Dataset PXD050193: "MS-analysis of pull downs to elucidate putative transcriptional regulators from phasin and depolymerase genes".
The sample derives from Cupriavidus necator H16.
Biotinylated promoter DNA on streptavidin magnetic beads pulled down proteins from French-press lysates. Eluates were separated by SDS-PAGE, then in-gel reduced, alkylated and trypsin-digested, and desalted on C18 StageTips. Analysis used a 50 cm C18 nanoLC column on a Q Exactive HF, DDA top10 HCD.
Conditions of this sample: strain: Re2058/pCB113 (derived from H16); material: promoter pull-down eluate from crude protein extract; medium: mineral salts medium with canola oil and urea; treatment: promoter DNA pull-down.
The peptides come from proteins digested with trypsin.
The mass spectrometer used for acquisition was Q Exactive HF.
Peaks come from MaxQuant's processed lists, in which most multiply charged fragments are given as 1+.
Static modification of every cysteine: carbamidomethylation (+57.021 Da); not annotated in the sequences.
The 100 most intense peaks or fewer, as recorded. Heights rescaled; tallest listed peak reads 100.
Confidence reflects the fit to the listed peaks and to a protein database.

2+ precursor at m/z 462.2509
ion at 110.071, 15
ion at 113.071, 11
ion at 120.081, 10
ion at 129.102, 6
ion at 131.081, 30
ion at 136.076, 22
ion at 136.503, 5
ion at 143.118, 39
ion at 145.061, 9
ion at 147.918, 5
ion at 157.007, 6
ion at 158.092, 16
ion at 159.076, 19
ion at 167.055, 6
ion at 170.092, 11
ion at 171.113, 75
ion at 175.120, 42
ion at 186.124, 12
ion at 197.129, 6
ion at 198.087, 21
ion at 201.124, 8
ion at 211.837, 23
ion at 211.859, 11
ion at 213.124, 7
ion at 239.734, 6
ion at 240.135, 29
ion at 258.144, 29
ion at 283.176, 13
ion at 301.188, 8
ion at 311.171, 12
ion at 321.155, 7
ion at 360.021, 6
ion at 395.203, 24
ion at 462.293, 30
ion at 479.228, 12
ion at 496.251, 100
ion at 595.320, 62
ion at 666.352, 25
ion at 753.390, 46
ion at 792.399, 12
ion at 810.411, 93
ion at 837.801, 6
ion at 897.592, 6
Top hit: LGSAVTGYR, 99%
Theoretical neutral mass: 922.4872 Da
Precursor error: +0.0 ppm
Share of listed intensity explained: 76%
Cleavages seen: 7 of 8
Peak annotations: int. SA-CO at 131.081, Imm-Y at 136.076, a2 at 143.118, int. GS at 145.061, y1-NH3 at 158.092, int. SA at 159.076, b2 at 171.113, y1 at 175.120, int. VT at 201.124, b3-H2O at 240.135, b3 at 258.144, b4-H2O at 311.171, y2-NH3 at 321.155, y3 at 395.203, y4-NH3 at 479.228, y4 at 496.251, y5 at 595.320, y6 at 666.352, y7 at 753.390, y8-H2O at 792.399, y8 at 810.411